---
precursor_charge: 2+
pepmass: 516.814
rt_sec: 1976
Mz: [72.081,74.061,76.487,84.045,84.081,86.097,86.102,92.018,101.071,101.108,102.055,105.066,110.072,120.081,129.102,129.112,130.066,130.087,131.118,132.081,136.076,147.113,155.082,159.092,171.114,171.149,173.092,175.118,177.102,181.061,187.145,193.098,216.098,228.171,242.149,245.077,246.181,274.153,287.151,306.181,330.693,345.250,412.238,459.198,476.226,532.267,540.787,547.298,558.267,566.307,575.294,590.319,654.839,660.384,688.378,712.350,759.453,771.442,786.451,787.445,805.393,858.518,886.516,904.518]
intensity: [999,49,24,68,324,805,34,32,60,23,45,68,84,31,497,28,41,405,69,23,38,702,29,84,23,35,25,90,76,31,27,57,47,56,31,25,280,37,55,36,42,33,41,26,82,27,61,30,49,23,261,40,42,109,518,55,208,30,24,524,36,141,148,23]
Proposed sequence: [Carbamidomethyl]-FRDVIVVK - 45% / FRD[Carbamidomethyl]VIVVK - 20%
Measured neutral mass: 1031.613 Da
Marked peaks (first sequence): y1+ 147.11, y2+ 246.18, y3+ 345.25, b3+ 476.23, b4+ 575.29, b5+ 688.38, b6+ 787.45, b7+ 886.52, y1-H2O+ 129.10, y1-NH3+ 130.09, y2-H2O+ 228.17, b3-NH3+ 459.20, b4-NH3+ 558.27, a1+ 177.10, a4+ 547.30, a5+ 660.38, a6+ 759.45, a7+ 858.52, Imm-V 72.08, Imm-K-NH3 84.08, Imm-L/I 86.10, Imm-K 101.11, Imm-F 120.08, Imm-R 129.11

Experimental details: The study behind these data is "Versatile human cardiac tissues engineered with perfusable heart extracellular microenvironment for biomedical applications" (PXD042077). Species: Sus scrofa domesticus. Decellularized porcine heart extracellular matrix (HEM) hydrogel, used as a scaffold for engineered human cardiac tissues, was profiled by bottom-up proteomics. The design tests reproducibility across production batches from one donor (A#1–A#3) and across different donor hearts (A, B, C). Porcine hearts decellularized and processed to ECM hydrogel; bottom-up proteomics digestion; LC-MS/MS on Q Exactive HF. Recorded for this sample: material: decellularized heart extracellular matrix hydrogel. The protease here was trypsin. The spectra come from Q Exactive HF, and fragmentation was by HCD.